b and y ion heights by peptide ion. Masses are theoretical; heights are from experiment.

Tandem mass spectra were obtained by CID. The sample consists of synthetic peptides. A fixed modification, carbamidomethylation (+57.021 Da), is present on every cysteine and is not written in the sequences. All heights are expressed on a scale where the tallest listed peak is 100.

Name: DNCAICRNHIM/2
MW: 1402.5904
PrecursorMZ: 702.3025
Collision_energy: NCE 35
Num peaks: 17
263.142 2 y2
390.108 2 b3
400.201 2 y3
461.145 3 b4
514.244 3 y4
571.235 100 b9²⁺
574.229 3 b5
587.768 8 y9²⁺
627.777 49 b10²⁺
644.789 24 y10²⁺
670.345 22 y5
830.376 13 y6
890.361 3 b7
943.460 6 y7
1004.404 7 b8
1014.497 4 y8
1141.463 7 b9

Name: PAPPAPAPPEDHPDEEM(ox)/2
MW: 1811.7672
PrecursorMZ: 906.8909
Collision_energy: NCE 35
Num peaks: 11
434.240 3 b5
602.330 4 b7
636.218 4 y5
773.277 2 y6
774.320 2 y14²⁺
822.846 100 y15²⁺
824.368 19 b16²⁺
858.365 1 y16²⁺
1177.564 2 b12
1211.452 6 y10
1379.542 4 y12

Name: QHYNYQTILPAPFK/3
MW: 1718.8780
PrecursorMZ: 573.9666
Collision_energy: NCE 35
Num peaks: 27
215.098 1 b3²⁺
280.166 8 y5²⁺
336.708 5 y6²⁺
353.651 2 b5²⁺
391.234 4 y3
393.250 5 y7²⁺
417.680 15 b6²⁺
429.188 1 b3
443.773 7 y8²⁺
462.271 2 y4
468.204 17 b7²⁺
507.803 16 y9²⁺
524.746 33 b8²⁺
543.231 4 b4
559.324 100 y5
581.288 12 b9²⁺
589.334 1 y10²⁺
665.333 6 b11²⁺
672.408 52 y6
706.294 4 b5
785.492 13 y7
787.394 6 b13²⁺
834.353 5 b6
886.540 13 y8
935.401 6 b7
1048.485 6 b8
1161.569 1 b9

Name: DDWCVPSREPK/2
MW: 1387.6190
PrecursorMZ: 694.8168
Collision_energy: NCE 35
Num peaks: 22
231.061 2 b2
244.166 14 y2
357.201 3 y6²⁺
373.208 2 y3
406.735 2 y7²⁺
417.140 10 b3
486.750 7 y8²⁺
508.716 3 b8²⁺
529.309 5 y4
573.238 3 b9²⁺
577.171 12 b4
579.790 91 y9²⁺
616.341 7 y5
621.764 4 b10²⁺
637.303 48 y10²⁺
676.240 62 b5
713.394 100 y6
812.462 20 y7
972.493 11 y8
1016.425 3 b8
1145.468 36 b9
1242.521 3 b10

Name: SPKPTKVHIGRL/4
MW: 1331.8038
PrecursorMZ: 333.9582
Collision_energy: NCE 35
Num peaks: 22
157.097 4 b3²⁺
185.092 3 b2
229.658 36 y4²⁺
232.150 2 y6³⁺
292.508 13 b8³⁺
298.187 7 y5²⁺
313.187 5 b3
340.882 5 y9³⁺
345.224 38 y3
347.722 10 y6²⁺
383.580 23 y10³⁺
401.244 5 b11³⁺
410.240 10 b4
411.769 10 y7²⁺
415.931 100 y11³⁺
438.259 40 b8²⁺
458.309 16 y4
462.293 5 y8²⁺
510.819 64 y9²⁺
511.287 29 b5
574.867 2 y10²⁺
595.367 3 y5

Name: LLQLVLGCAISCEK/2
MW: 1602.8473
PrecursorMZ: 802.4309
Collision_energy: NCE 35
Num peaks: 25
276.155 2 y2
355.234 9 b3
436.186 18 y3
468.318 10 b4
523.218 69 y4
567.386 28 b5
568.776 10 y10²⁺
625.318 1 y11²⁺
636.302 14 y5
680.471 50 b6
689.347 16 y12²⁺
707.339 9 y6
737.492 15 b7
745.889 2 y13²⁺
867.370 25 y7
897.523 7 b8
924.391 100 y8
968.560 15 b9
1037.475 57 y9
1081.644 49 b10
1136.544 14 y10
1168.676 16 b11
1249.628 7 y11
1328.707 1 b12
1457.749 6 b13

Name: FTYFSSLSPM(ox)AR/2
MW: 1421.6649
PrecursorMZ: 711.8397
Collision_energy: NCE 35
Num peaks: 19
249.123 2 b2
412.187 5 b3
490.244 66 y4
506.250 1 y9²⁺
559.255 9 b4
577.276 100 y5
587.782 17 y10²⁺
638.306 2 y11²⁺
646.287 8 b5
690.360 26 y6
733.319 5 b6
777.392 27 y7
846.403 27 b7
864.424 41 y8
933.435 16 b8
1011.493 19 y9
1174.556 8 y10
1177.523 1 b10
1248.561 3 b11

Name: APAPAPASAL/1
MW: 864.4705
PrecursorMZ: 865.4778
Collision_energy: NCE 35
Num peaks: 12
290.171 1 y3
337.187 15 b4
408.224 19 b5
458.261 81 y5
505.277 5 b6
529.298 3 y6
576.314 13 b7
626.351 100 y7
663.346 12 b8
697.388 24 y8
734.383 34 b9
794.441 7 y9

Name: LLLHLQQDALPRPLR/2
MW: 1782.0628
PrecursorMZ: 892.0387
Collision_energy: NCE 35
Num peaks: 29
385.256 13 y3
411.769 2 y7²⁺
477.318 16 b4
481.277 2 b8²⁺
590.402 22 b5
597.341 2 y10²⁺
621.864 19 b11²⁺
638.410 14 y5
653.883 3 y11²⁺
699.914 1 b12²⁺
718.461 16 b6
722.413 21 y12²⁺
748.441 2 b13²⁺
751.494 7 y6
778.955 12 y13²⁺
804.983 8 b14²⁺
822.531 100 y7
835.497 5 y14²⁺
846.520 11 b7
937.558 7 y8
961.547 76 b8
1032.584 18 b9
1065.616 3 y9
1145.668 23 b10
1193.675 5 y10
1306.759 4 y11
1398.822 13 b12
1443.818 2 y12
1608.958 12 b14

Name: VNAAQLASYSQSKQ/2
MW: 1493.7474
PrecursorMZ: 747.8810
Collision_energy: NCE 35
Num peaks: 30
214.119 2 b2
275.171 10 y2
285.156 11 b3
356.193 11 b4
362.203 19 y3
414.198 2 y7²⁺
449.717 1 y8²⁺
484.251 15 b5
490.262 14 y4
570.288 5 y10²⁺
577.294 73 y5
597.336 34 b6
605.807 30 y11²⁺
641.325 8 y12²⁺
668.373 47 b7
674.846 81 b13²⁺
698.347 7 y13²⁺
740.357 19 y6
755.405 5 b8
827.389 100 y7
898.427 92 y8
918.468 30 b9
1005.500 12 b10
1011.511 49 y9
1133.559 20 b11
1139.569 33 y10
1210.606 18 y11
1220.591 49 b12
1281.643 15 y12
1348.686 74 b13